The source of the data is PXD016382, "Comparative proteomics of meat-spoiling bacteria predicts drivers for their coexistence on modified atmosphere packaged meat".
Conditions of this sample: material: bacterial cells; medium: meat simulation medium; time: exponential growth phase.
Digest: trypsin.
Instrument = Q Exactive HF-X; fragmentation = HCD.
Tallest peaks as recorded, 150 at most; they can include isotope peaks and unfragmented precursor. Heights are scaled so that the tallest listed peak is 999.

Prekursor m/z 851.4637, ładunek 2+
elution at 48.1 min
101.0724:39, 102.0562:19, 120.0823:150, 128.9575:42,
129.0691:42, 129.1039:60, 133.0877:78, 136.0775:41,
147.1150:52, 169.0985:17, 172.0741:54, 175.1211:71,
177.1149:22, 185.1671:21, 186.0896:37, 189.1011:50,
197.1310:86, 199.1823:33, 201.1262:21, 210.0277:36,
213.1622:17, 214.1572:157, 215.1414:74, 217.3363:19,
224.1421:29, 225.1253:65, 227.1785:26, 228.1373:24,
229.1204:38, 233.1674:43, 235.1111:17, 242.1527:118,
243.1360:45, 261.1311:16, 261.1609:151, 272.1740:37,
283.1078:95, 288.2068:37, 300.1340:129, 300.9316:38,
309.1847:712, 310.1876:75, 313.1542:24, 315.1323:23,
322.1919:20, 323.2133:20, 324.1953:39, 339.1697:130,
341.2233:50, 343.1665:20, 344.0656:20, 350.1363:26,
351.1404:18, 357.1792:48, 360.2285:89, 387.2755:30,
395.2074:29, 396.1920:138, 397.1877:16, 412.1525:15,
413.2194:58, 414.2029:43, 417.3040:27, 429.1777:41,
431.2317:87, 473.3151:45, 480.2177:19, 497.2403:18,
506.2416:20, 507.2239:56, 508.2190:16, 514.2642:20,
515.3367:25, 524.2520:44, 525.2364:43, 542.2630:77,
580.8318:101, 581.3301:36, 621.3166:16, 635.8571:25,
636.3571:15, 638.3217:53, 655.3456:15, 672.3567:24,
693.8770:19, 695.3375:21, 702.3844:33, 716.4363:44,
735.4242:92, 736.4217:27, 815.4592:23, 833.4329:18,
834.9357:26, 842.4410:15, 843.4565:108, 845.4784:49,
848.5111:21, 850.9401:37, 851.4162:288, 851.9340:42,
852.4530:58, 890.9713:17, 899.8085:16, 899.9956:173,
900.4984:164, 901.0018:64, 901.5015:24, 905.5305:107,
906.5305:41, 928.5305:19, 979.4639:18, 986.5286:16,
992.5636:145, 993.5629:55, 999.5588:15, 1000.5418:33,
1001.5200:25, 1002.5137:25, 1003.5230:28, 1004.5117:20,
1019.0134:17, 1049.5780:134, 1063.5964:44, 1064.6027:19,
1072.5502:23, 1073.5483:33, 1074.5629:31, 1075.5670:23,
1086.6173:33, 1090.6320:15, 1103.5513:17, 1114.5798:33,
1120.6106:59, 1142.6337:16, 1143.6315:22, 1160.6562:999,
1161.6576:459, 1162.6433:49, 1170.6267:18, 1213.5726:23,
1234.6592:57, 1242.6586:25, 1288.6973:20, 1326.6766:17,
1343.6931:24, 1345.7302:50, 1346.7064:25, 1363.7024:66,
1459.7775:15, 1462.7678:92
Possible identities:
* ELNGQPASGLGYQVLR, probability 99%
Calculated mass: 1700.8846 Da; Error: +16.6 ppm; Explained intensity: 39%; Cleavages seen: 13 of 15; Source protein: RNA-binding transcriptional accessory protein (KII88_06295, A0AB35FZN1); Residues: 262-277; Taxon: Leuconostoc gelidum
Matched peaks: {"175.1211": "y1+", "288.2068": "y2+", "387.2755": "y3+", "515.3367": "y4+", "735.4242": "y6+", "848.5111": "y7+", "905.5305": "y8+", "992.5636": "y9+", "1063.5964": "y10+", "1160.6562": "y11+", "580.8318": "y11++", "1345.7302": "y13+", "1459.7775": "y14+", "243.1360": "b2+", "357.1792": "b3+", "414.2029": "b4+", "542.2630": "b5+", "1142.6337": "y11-H2O+", "1143.6315": "y11-NH3+", "635.8571": "y12-H2O++", "225.1253": "b2-H2O+", "339.1697": "b3-H2O+", "396.1920": "b4-H2O+", "524.2520": "b5-H2O+", "525.2364": "b5-NH3+", "102.0562": "a1+", "215.1414": "a2+", "514.2642": "a5+", "228.1373": "int GLG", "300.1340": "int NGQ", "313.1542": "int PASG", "397.1877": "int NGQP", "413.2194": "int LNGQ", "101.0724": "Q immonium", "136.0775": "Y immonium", "581.3301": "y11++ M+1", "636.3571": "y12-H2O++ M+1", "736.4217": "y6+ M+1", "906.5305": "y8+ M+1", "993.5629": "y9+ M+1", "1064.6027": "y10+ M+1", "1161.6576": "y11+ M+1"}
Another precursor seems to contribute: QIVENAGFEGSVIVNK/2 at m/z 852.46, with y1+ 147.1150, b2+ 242.1527, y2+ 261.1609, b3+ 341.2233, y3+ 360.2285, y4+ 473.3151, b6+ 655.3456, y7+ 716.4363, y8+ 845.4784, y10+ 1049.5780, y11+ 1120.6106, y12+ 1234.6592, y13+ 1363.7024, y14+ 1462.7678